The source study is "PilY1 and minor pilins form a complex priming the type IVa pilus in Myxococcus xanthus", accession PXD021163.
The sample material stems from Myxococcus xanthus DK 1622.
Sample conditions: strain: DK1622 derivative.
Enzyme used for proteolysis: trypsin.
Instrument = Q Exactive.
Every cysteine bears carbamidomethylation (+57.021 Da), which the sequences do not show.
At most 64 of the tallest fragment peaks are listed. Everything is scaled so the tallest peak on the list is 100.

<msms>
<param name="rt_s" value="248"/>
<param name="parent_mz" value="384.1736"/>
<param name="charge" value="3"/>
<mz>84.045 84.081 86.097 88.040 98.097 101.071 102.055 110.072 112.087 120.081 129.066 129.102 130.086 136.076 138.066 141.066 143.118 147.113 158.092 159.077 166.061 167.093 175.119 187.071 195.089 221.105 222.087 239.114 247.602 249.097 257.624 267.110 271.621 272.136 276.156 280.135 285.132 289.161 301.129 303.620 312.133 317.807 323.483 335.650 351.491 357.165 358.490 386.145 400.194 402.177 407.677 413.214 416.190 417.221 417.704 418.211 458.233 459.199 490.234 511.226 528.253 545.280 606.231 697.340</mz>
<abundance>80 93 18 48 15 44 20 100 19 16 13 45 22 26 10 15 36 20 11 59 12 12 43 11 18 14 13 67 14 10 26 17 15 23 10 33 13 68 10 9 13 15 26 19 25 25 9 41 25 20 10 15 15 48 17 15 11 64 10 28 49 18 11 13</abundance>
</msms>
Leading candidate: THYGM(+15.99)QQNR
Confidence: 99%
PTMs: oxidation on M5
Elemental formula: C46H71N17O16S
Monoisotopic mass: 1149.4985 Da
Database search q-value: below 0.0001
From protein: Tetratricopeptide repeat protein (MXAN_2541, Q1D9B3)
Species: Myxococcus xanthus
Order not fixed by the main ion series: T1-H2
Explained peaks: 84.045 = immonium Q-NH3, 101.071 = immonium Q, 110.072 = immonium H, 112.087 = immonium R-NH3, 136.076 = immonium Y, 158.092 = y1-NH3, 175.119 = y1, 221.105 = b2-H2O, 239.114 = b2, 272.136 = y2-NH3, 289.161 = y2, 303.620 = b5++, 400.194 = y3-NH3, 402.177 = b3, 417.221 = y3, 459.199 = b4, 528.253 = y4-NH3, 545.280 = y4, 606.231 = b5